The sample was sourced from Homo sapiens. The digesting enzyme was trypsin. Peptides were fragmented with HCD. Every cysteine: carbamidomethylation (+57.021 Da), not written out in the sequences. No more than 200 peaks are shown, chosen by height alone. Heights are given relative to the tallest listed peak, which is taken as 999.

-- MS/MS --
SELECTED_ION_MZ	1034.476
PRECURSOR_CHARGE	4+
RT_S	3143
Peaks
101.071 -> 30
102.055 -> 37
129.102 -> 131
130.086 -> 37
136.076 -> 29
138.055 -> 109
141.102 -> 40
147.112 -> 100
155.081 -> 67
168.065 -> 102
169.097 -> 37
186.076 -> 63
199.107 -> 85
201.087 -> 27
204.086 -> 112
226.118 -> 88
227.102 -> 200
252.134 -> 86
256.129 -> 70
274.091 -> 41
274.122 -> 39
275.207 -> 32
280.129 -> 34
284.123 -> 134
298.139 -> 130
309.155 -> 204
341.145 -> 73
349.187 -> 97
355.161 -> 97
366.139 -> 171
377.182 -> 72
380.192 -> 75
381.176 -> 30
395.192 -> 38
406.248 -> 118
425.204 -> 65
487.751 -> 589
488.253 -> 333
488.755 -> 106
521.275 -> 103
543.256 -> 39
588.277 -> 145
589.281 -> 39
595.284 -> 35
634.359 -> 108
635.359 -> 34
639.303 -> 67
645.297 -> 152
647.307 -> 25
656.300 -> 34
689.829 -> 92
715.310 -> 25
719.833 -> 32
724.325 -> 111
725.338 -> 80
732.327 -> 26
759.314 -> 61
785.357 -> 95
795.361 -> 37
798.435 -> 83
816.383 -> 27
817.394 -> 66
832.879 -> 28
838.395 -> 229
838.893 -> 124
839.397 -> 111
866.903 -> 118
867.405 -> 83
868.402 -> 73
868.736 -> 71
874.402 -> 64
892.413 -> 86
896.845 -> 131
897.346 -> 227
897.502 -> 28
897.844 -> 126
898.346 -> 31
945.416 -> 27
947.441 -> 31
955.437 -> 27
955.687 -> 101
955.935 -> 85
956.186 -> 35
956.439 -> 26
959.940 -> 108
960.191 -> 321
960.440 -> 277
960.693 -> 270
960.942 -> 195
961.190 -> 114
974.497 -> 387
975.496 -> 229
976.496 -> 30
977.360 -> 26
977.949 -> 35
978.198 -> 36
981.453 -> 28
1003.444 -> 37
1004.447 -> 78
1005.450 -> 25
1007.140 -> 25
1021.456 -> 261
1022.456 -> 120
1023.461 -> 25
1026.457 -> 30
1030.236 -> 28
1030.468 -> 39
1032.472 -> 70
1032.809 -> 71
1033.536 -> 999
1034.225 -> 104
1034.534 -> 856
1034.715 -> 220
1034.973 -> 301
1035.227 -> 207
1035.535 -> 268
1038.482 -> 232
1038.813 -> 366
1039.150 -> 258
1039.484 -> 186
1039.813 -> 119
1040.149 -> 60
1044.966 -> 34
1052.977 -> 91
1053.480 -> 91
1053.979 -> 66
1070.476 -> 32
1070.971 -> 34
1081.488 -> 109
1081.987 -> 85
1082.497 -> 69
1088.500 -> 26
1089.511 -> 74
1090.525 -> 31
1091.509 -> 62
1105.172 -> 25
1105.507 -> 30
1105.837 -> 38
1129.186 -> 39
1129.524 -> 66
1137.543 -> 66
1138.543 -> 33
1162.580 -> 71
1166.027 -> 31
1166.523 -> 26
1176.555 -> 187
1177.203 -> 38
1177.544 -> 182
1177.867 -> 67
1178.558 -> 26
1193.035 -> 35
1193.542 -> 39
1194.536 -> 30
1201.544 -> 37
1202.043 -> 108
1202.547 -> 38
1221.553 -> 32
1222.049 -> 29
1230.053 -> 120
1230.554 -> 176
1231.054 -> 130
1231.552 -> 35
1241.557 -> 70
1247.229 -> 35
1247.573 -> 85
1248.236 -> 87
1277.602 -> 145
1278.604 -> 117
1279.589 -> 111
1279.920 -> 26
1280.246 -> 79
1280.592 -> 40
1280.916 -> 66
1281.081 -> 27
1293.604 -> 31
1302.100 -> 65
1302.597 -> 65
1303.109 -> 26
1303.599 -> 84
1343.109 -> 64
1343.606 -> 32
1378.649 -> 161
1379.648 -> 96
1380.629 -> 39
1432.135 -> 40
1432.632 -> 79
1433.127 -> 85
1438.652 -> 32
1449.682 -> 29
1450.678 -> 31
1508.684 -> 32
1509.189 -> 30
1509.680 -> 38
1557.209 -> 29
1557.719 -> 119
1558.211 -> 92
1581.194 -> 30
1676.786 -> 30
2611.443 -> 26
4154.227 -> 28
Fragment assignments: y1 = 147.112, y2 = 275.207, y3 = 406.248, y4 = 521.275, y5 = 634.359, y8 = 974.497, y8^2 = 487.751, y10 = 1176.555, y11 = 1277.602, y11^2 = 639.303, y12 = 1378.649, y12^2 = 689.829, y13 = 1449.682, y15^2 = 838.395, y16^2 = 866.903, y28^2 = 1508.684, y29^2 = 1557.209, y29^3 = 1038.482, y30^3 = 1081.488, y31^3 = 1105.172, y36^3 = 1247.229, y37^3 = 1279.589, y37^4 = 959.940, b2 = 227.102, b3 = 298.139, b4 = 395.192, b10 = 892.413, b11 = 1021.456, b21^2 = 1044.966, b23^2 = 1166.027, b24^2 = 1201.544, b25^2 = 1230.053, b27^2 = 1343.109, y1-H2O = 129.102, y1-NH3 = 130.086, y4-H2O^2 = 252.134, b3-H2O = 280.129, b4-H2O = 377.182, b6-H2O = 588.277, b7-H2O = 645.297, b8-H2O = 732.327, b10-H2O = 874.402, b11-H2O = 1003.444, b24-NH3^2 = 1193.035, a1 = 102.055, a2 = 199.107, precursor^4 = 1034.225, PA-CO internal = 141.102, GP internal = 155.081, PA internal = 169.097, AE internal = 201.087, PQ internal = 226.118, GPE internal = 284.123, PPN internal = 309.155, DPQ internal = 341.145, AGPE internal = 355.161, APPN internal = 380.192, EPPT internal = 425.204, LDMK internal = 488.253, immonium Q = 101.071, b6-H2O isotope = 589.281, y5 isotope = 635.359, y15^2 isotope = 838.893, y15^2 2nd isotope = 839.397, y16^2 isotope = 867.405, y37^4 isotope = 960.191, y37^4 2nd isotope = 960.440, y37^4 3rd isotope = 960.693, y8 isotope = 975.496, y8 2nd isotope = 976.496, b11-H2O isotope = 1004.447, b11-H2O 2nd isotope = 1005.450, b11 isotope = 1022.456, b11 2nd isotope = 1023.461, y29^3 isotope = 1038.813, y29^3 2nd isotope = 1039.150, y29^3 3rd isotope = 1039.484, y31^3 isotope = 1105.507, y31^3 2nd isotope = 1105.837, b23^2 isotope = 1166.523, b24-NH3^2 isotope = 1193.542, b24^2 isotope = 1202.043, b24^2 2nd isotope = 1202.547, b25^2 isotope = 1230.554, b25^2 2nd isotope = 1231.054, b25^2 3rd isotope = 1231.552, y36^3 isotope = 1247.573, y11 isotope = 1278.604, y37^3 isotope = 1279.920, y37^3 2nd isotope = 1280.246, y37^3 3rd isotope = 1280.592, b27^2 isotope = 1343.606, y12 isotope = 1379.648, y13 isotope = 1450.678, y28^2 isotope = 1509.189, y28^2 2nd isotope = 1509.680, y29^2 isotope = 1557.719, y29^2 2nd isotope = 1558.211
Sequences that fit:
1. EPAPPNGSAAEPPTEAASREENQAGPEATTSDPQDLDMKK via the M+1 peak (prob. 0.85)
2. something unlisted (prob. 0.15)
Chemical formula: C170H269N49O69S | Calculated monoisotopic mass: 4132.8767 Da | Explained intensity: 54% | Backbone bonds with an ion: 21 of 39 | Species: Homo sapiens | Neutral mass: 4133.875 Da (M+1 peak) | Stretches of unproven order: E1-P2, P5-A9, P13-E21, N22-Q23, P26-E27, S31-D32, P33-D35